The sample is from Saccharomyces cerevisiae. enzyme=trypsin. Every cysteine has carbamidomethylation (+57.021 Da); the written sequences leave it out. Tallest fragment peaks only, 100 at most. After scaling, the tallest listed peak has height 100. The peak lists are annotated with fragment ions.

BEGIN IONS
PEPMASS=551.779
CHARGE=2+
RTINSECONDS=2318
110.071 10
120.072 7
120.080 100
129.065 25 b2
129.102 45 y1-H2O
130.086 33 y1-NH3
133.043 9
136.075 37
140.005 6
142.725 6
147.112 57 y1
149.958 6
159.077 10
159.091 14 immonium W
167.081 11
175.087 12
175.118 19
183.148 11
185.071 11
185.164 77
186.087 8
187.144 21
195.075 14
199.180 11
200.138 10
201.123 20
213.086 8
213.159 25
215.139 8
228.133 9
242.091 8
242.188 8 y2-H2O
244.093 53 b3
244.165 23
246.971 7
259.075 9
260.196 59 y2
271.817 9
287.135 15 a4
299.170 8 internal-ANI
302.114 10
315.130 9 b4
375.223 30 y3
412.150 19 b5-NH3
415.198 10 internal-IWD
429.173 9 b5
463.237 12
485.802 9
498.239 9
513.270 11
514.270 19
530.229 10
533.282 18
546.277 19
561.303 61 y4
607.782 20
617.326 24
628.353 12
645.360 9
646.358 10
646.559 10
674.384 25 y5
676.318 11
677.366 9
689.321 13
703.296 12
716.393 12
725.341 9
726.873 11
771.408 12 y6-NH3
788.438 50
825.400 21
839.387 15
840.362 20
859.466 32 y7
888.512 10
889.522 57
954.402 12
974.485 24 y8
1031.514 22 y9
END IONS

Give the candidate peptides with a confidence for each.
AGDANIWDLK (firm)

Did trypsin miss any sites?
Missed sites: 0.

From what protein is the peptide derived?
tRNA (guanosine(18)-2'-O)-methyltransferase (TRM3, Q07527), residues 1178 to 1187.

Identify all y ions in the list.
y1, y2, y3, y4, y5, y7, y8 and y9.